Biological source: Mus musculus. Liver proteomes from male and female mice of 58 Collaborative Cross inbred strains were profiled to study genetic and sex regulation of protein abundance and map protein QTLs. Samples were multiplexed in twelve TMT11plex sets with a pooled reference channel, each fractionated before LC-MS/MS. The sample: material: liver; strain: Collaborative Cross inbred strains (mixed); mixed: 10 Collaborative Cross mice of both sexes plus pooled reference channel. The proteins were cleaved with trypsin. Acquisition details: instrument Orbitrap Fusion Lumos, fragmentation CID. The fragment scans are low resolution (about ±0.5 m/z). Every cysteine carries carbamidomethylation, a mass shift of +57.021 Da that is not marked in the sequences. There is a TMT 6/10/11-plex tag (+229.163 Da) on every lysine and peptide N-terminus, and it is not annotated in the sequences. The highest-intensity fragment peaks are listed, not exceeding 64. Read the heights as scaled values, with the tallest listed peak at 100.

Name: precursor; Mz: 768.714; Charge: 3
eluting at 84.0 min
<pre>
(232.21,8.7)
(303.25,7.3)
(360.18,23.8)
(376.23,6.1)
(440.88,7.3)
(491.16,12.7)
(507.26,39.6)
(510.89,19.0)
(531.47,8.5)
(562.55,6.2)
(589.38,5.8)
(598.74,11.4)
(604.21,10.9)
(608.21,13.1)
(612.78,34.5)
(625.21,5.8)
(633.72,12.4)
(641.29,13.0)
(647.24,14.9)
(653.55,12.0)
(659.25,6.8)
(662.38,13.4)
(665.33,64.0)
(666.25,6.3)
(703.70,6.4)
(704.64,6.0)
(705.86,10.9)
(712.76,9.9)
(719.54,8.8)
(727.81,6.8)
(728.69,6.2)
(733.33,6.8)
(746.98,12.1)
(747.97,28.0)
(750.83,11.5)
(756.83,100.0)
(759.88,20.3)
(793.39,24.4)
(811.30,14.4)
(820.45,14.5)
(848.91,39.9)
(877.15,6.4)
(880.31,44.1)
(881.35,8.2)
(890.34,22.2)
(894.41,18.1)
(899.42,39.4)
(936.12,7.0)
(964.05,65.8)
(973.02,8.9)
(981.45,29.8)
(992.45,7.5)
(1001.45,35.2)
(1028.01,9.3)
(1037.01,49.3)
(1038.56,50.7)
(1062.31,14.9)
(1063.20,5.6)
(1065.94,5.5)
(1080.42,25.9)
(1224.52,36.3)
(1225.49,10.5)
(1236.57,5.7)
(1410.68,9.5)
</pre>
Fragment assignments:
mz,ion
232.21,y2+
360.18,y4+
507.26,y5+
608.21,y6+
665.33,y7+
793.39,y8+
894.41,y9+
1080.42,y11+
633.72,y12++
662.38,y13++
712.76,y14++
604.21,b3+
440.88,b5++
981.45,b6+
1038.56,b7+
1224.52,b8+
612.78,b8++
641.29,b9++
1410.68,b10+
705.86,b10++
756.83,b11++
820.45,b12++
848.91,b13++
899.42,b14++
973.02,b15++
1001.45,b16++
1037.01,b17++
647.24,y7-H2O+
811.30,b12-H2O++
890.34,b14-H2O++
964.05,b15-H2O++
992.45,b16-H2O++
1028.01,b17-H2O++
666.25,y7+ isotope
1225.49,b8+ isotope
Call: TICYITGWGETQGTFGAGR, 99%
Monoisotopic mass: 2303.1208 Da | Protein match: Plasminogen (Plg, P20918) | Position in protein: 699-717